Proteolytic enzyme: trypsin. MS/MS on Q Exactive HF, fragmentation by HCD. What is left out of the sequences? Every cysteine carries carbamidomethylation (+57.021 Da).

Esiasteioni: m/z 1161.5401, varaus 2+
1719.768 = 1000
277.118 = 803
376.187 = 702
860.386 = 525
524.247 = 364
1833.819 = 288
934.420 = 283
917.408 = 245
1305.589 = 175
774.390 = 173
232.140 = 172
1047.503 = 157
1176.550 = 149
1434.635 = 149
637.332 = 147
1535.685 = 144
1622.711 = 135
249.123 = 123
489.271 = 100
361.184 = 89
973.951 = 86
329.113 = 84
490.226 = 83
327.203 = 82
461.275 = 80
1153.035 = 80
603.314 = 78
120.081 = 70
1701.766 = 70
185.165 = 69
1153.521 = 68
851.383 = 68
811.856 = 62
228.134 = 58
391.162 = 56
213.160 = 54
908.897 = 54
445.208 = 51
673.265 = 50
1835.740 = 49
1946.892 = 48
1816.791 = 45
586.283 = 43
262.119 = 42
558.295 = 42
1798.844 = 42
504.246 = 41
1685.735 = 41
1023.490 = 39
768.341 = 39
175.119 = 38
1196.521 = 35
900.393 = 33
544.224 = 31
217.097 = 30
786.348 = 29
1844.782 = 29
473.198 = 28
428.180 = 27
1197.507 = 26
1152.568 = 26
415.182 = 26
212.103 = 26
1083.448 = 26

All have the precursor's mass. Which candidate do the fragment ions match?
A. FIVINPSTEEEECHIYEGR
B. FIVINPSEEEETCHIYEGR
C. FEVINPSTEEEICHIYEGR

(C)

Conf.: confident
Peak annotations: 120.081: immonium F, 175.119: y1, 185.165: internal VI-CO, 212.103: internal NP, 213.160: internal VI, 228.134: internal IN, 232.140: y2, 249.123: a2, 277.118: b2, 327.203: internal VIN, 361.184: y3, 376.187: b3, 415.182: internal PSTE, 461.275: a4, 489.271: b4, 524.247: y4, 544.224: internal PSTEE, 586.283: b5-NH3, 603.314: b5, 637.332: y5, 673.265: internal PSTEEE, 768.341: y12^2+, 774.390: y6, 811.856: y13^2+, 851.383: y14-H2O^2+, 860.386: y14^2+, 908.897: y15-NH3^2+, 917.408: y15^2+, 934.420: y7, 973.951: y16^2+, 1023.490: y17^2+, 1047.503: y8, 1153.035: prec-NH3^2+, 1176.550: y9, 1305.589: y10, 1434.635: y11, 1535.685: y12, 1622.711: y13, 1685.735: b14, 1701.766: y14-H2O, 1719.768: y14, 1798.844: b15, 1816.791: y15-NH3, 1833.819: y15, 1946.892: y16